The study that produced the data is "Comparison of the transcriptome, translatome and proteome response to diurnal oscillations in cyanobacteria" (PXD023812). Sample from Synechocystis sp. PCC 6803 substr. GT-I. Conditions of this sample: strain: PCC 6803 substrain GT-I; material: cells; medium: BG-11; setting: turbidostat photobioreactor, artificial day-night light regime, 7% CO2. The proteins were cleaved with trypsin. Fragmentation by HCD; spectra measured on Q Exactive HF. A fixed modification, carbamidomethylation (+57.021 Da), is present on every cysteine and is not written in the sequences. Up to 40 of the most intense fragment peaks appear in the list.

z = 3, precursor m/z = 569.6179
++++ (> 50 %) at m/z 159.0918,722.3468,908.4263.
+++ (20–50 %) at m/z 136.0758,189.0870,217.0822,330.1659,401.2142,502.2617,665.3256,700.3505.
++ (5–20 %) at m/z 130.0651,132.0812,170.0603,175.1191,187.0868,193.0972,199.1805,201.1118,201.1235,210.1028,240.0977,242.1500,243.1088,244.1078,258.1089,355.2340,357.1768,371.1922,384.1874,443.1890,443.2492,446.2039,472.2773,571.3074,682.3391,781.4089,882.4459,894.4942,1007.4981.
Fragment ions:
  722.3468 y6
  159.0918 W immonium
  908.4263 y7
  217.0822 b2
  401.2142 y3
  665.3256 y5
  502.2617 y4
  136.0758 Y immonium
  330.1659 b3
  189.0870 a2
  700.3505 b6
  446.2039 y7-NH3++
  371.1922 LQE internal
  175.1191 y1
  781.4089 b7-H2O
  384.1874 y3-NH3
  258.1089 QE internal
  242.1500 LQ internal
  443.2492 b4
  1007.4981 y8
  357.1768 QEV internal
  201.1118 y3++
  682.3391 b6-H2O
  240.0977 QE-H2O internal
  355.2340 ILQ internal
  244.1078 WG internal
  571.3074 b5
Candidates, best first:
  SEILQEVWGYTPER (99%)
Modified residues: none
Calculated mass: 1705.8312 Da
Mass error: +0.4 ppm
Explained intensity: 87%
Source protein: Probable transcriptional regulator ycf27 (slr0947, P74314)
Protein positions: 173-186
Species: Synechocystis sp.